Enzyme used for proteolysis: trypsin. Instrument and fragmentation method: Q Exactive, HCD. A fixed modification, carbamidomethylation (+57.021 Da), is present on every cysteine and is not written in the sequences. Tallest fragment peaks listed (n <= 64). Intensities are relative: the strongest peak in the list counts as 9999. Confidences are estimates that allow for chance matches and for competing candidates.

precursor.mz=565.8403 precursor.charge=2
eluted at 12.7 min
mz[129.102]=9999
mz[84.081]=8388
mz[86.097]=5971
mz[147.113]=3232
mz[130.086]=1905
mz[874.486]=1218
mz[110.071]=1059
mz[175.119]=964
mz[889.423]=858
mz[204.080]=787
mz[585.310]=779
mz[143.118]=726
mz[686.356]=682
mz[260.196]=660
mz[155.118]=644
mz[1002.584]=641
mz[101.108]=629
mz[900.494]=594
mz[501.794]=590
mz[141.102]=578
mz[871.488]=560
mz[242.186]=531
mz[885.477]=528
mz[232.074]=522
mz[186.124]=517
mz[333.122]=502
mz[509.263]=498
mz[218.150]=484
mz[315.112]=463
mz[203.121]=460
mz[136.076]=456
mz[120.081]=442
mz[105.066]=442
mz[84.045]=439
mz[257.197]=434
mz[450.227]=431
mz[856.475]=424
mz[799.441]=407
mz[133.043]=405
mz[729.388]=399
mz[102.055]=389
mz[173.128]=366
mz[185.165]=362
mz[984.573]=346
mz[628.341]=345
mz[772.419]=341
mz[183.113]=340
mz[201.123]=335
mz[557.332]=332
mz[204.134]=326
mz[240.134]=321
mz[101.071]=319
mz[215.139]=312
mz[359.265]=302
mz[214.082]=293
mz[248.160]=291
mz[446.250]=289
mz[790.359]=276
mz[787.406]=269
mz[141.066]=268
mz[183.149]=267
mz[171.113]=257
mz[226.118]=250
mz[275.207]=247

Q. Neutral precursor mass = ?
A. That works out to 1129.666 Da: (m/z − 1.00728) × 2.

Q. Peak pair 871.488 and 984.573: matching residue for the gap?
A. For a gap of 113.085, the match is leucine or isoleucine (L/I), with residue mass 113.084.

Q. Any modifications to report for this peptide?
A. No modification to report.

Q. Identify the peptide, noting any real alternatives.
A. KKGTLEDVIK
Match probability: 0.99

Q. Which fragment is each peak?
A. [(147.113, "y1 +K"), (260.196, "y2 +I"), (359.265, "y3 +V"), (874.486, "y8"), (1002.584, "y9 +K"), (501.794, "y9^2"), (257.197, "b2 +KK"), (772.419, "b7"), (871.488, "b8 +V"), (984.573, "b9 +I"), (129.102, "y1-H2O"), (130.086, "y1-NH3"), (242.186, "y2-H2O"), (856.475, "y8-H2O"), (101.108, "a1"), (557.332, "precursor-NH3^2"), (84.045, "immonium E-H2O"), (84.081, "immonium K-NH3"), (86.097, "immonium L/I"), (102.055, "immonium E")]